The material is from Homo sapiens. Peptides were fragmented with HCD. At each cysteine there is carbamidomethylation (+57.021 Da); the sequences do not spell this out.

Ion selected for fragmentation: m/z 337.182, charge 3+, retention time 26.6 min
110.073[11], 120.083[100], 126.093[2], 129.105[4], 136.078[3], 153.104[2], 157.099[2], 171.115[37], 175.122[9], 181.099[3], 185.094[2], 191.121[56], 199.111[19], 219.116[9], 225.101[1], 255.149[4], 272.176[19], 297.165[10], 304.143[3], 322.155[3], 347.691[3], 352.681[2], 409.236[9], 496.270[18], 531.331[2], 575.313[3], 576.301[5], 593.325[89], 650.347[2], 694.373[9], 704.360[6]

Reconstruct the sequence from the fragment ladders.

The precursor appears at m/z 337.182 with charge 3+; its neutral mass is 1008.524 Da.

y series read C-terminus first; origin at water plus a proton (19.018):
y1 175.122: +156.104 = R
y2 272.176: +97.054 = P
y3 409.236: +137.060 = H
y4 496.270: +87.034 = S
y5 593.325: +97.055 = P
y6 694.373: +101.048 = T
Final y -> MH+: 315.16 = a gap (residues unknown)

The steps fix {315.16}TPSHPR, where a mass stands for residues that they leave open.

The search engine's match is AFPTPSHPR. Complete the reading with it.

315.16 = AFP (calculated 315.158)
Calculated mass 1008.514 Da; observed 1008.524 Da.

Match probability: 99%
Marked peaks: 110.073: Imm-H | 120.083: Imm-F | 157.099: internal PS-CO | 171.115: internal PT-CO | 175.122: y1 | 181.099: internal PT-H2O | 185.094: internal PS | 191.121: a2 | 199.111: internal PT | 219.116: b2 | 225.101: internal SH | 255.149: y2-NH3 | 272.176: y2 | 297.165: y5²⁺ | 304.143: internal PSH-H2O | 322.155: internal PSH | 347.691: y6²⁺ | 409.236: y3 | 496.270: y4 | 575.313: y5-H2O | 576.301: y5-NH3 | 593.325: y5 | 694.373: y6